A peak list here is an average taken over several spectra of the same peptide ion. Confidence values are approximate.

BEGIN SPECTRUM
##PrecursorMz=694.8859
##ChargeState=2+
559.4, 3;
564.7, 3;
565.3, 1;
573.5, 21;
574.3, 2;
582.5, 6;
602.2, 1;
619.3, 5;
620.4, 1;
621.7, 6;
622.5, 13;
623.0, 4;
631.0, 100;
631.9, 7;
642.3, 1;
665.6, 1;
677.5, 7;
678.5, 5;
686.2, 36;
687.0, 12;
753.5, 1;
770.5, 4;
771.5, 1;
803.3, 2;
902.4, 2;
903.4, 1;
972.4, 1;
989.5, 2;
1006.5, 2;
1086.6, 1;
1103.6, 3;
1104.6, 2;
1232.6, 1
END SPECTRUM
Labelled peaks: 573.5 = b10^2, 619.3 = b5, 620.4 = b5+i, 686.2 = prec-H2O^2, 770.5 = y7, 771.5 = y7+i, 902.4 = b8, 903.4 = b8+i, 989.5 = b9, 1103.6 = y10, 1104.6 = y10+i
Sequence: REGFELAVSRPK (near certain, 99%)
Modifications: none | Explained intensity: 31% | From protein: Large ribosomal subunit assembly factor BipA (bipA, P0DTT0) | Protein positions: 375-386

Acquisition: The biological material was derived from Escherichia coli. The technique used to fragment the peptides was CID. Fragment masses are of low resolution, good to about 0.5 m/z.